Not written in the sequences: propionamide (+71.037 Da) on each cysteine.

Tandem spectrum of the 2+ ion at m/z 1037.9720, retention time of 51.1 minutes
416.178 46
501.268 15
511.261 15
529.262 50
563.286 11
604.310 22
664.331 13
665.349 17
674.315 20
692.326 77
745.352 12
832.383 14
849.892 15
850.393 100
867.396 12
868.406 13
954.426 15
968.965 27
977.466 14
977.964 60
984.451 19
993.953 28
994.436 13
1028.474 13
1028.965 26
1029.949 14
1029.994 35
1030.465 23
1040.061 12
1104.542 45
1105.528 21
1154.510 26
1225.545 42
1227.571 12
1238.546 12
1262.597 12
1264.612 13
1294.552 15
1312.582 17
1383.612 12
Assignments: b4 at 416.178; a5 at 501.268; b5-H2O at 511.261; b5 at 529.262; a6 at 664.331; b6-H2O at 674.315; b6 at 692.326; b8-H2O at 832.383; b8 at 850.393; y6 at 867.396; y6+i at 868.406; y7 at 954.426; y17-NH3^2 at 993.953; precursor-H2O^2 at 1028.965; y10 at 1225.545; y12 at 1383.612
Proposed sequence: ASEQIYGTPSSSP[Oxidation]YECLR - outside chance, 35%

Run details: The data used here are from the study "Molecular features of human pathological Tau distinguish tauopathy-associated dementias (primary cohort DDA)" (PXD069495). Biological source: Homo sapiens. Recorded for this sample: material: cerebral cortex; clinical group: chronic traumatic encephalopathy; extract: sarkosyl-insoluble fraction. The protease used was trypsin. Measured on timsTOF Pro.